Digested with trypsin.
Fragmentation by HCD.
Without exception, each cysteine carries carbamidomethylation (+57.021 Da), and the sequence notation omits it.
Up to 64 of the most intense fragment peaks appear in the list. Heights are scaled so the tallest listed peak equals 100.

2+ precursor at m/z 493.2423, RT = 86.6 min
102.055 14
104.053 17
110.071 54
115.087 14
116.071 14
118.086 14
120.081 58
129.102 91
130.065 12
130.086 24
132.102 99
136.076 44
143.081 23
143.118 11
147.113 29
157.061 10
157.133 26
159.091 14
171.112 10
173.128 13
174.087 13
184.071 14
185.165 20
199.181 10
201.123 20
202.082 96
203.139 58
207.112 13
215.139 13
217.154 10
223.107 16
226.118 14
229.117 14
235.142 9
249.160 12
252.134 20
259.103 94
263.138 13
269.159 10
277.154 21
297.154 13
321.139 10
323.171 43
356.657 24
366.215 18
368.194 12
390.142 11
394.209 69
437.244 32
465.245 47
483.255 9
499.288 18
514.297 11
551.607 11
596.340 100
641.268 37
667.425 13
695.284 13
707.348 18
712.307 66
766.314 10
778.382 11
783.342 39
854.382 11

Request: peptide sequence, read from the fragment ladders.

Precursor: m/z 493.2423; charge: 2+; neutral mass: 984.470 Da.

Stepping through the y ions from the C-terminus, beginning from water plus a proton (19.018):
y1 132.102: +113.084 = L/I
y2 203.139: +71.037 = A
y(n) 499.288: +296.149 = residues left unassigned
y(n) 596.340: +97.052 = P
MH+ - last y ion: 389.14 = residues left unassigned

Reading from the N-terminal end, the b series starts at a proton (1.007):
b2 202.082: +201.075 = perhaps N + S (order unknown)
b3 259.103: +57.021 = G
b4 390.142: +131.039 = M
b(n) 641.268: +251.126 = residues left unassigned
b(n) 712.307: +71.039 = A
b(n) 783.342: +71.035 = A
b(n) 854.382: +71.040 = A
The whole peptide (MH+ - H2O) lies 113.08 above the last b ion, matching L/I

b 641.268 plus y 499.288 differs from the neutral mass plus two protons by 154.07 = perhaps G + P (order unknown)

These steps get as far as <201.075>GMP<154.07>AAAL, leaving the gaps open. I and L are not distinguished.

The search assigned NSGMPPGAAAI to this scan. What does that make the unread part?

Gap 201.075 -> NS (201.075)
Gap 154.07 -> PG (154.074)
The whole peptide comes to 984.470 Da, against 984.470 measured.

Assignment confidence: almost certain, 99%
Fragment matches: imm(M) 104.053, internal-AA-CO 115.087, y_1 132.102, internal-AA 143.081, a_2 174.087, b_2-H2O 184.071, b_2 202.082, y_2 203.139, internal-PGA 226.118, internal-PPG 252.134, b_3 259.103, internal-PGAA 297.154, internal-PPGA 323.171, internal-PGAAA 368.194, b_4 390.142, internal-PPGAA 394.209, internal-PPGAAA 465.245, y_6 499.288, y_7 596.340, b_7 641.268, b_8-NH3 695.284, b_8 712.307, b_9-NH3 766.314, b_9 783.342, b_10 854.382